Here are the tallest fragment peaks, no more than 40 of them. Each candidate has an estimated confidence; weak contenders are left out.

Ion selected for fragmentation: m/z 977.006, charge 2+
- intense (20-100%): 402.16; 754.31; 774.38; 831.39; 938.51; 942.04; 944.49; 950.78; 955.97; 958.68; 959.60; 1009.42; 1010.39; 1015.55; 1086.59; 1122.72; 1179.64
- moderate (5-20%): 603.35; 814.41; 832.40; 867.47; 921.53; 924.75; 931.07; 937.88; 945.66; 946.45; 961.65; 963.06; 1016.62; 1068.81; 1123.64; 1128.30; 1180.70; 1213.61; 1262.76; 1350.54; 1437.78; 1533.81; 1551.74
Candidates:
- [Carbamidomethyl]-YVASYLLAALGGNSNPSAK, 75%
- anything else, 25%
Observed mass: 1951.997 Da
Peaks accounted for:
mz,ion
402.16,y4
603.35,y6
754.31,b6
774.38,y8
814.41,y9-NH3
831.39,y9
832.40,y9 13C
867.47,b7
938.51,b8
944.49,y10
945.66,y10 13C
1009.42,b9
1010.39,b9 13C
1015.55,y11
1016.62,y11 13C
1086.59,y12
1122.72,b10
1123.64,b10 13C
1179.64,b11
1180.70,b11 13C
1437.78,b14
1533.81,b15-H2O
1551.74,b15

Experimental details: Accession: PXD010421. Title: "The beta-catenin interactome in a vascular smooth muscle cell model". Source species: Rattus norvegicus. Enzyme used for proteolysis: trypsin. Setup: LTQ Orbitrap Elite, CID. Low-resolution MS/MS; allow 0.5 m/z on fragment masses.